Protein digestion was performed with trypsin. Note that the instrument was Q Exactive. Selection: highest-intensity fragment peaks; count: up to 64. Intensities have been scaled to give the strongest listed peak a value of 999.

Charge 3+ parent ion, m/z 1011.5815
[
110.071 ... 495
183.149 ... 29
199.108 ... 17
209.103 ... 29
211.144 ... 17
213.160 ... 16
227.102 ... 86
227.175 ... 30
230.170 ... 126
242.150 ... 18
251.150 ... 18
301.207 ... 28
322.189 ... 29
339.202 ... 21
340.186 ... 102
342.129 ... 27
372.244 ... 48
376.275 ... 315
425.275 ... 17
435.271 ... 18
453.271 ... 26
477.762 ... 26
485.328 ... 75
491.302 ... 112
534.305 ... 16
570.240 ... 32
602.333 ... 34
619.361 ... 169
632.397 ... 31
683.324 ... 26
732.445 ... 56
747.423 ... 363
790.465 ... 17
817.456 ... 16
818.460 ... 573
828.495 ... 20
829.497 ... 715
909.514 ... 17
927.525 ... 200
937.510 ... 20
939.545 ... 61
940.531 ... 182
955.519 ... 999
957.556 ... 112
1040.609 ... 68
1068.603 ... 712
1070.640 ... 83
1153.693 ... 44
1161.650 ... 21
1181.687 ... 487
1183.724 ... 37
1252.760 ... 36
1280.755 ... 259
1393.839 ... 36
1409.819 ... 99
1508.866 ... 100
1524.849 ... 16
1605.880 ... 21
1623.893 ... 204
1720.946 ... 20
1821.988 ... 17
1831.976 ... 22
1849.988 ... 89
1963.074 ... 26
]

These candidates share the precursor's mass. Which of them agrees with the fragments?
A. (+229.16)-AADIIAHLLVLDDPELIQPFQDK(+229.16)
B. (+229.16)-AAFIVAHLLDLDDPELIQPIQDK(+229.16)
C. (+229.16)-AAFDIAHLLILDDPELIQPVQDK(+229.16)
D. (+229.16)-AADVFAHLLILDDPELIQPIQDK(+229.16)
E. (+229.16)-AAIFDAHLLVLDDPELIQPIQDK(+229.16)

The peptide is (+229.16)-AAIFDAHLLVLDDPELIQPIQDK(+229.16) (E). The counts of b and y ions that match are 5 for A, 21 for B, 10 for C, 19 for D and 26 for E.

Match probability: 90%
What each peak is: 376.275 (y_1), 491.302 (y_2), 619.361 (y_3), 732.445 (y_4), 829.497 (y_5), 957.556 (y_6), 1070.640 (y_7), 1183.724 (y_8), 1409.819 (y_10), 1524.849 (y_11), 301.207 (b_1), 372.244 (b_2), 485.328 (b_3), 632.397 (b_4), 747.423 (b_5), 818.460 (b_6), 955.519 (b_7), 1068.603 (b_8), 1181.687 (b_9), 1280.755 (b_10), 1393.839 (b_11), 1508.866 (b_12), 1623.893 (b_13), 1720.946 (b_14), 1849.988 (b_15), 1963.074 (b_16), 602.333 (y_3-NH3), 939.545 (y_6-H2O), 940.531 (y_6-NH3), 937.510 (b_7-H2O), 1605.880 (b_13-H2O), 1831.976 (b_15-H2O), 790.465 (a_6), 927.525 (a_7), 1040.609 (a_8), 1153.693 (a_9), 1252.760 (a_10), 1821.988 (a_15), 183.149 (internal PI-CO), 199.108 (internal PE-CO), 209.103 (internal AH), 211.144 (internal PI), 213.160 (internal LV), 227.102 (internal PE), 227.175 (internal LL), 242.150 (internal IQ), 251.150 (internal HL), 322.189 (internal AHL), 339.202 (internal IQP), 340.186 (internal PEL), 342.129 (internal DPE), 435.271 (internal AHLL), 453.271 (internal PELI), 110.071 (imm H), 230.170 (tag ion)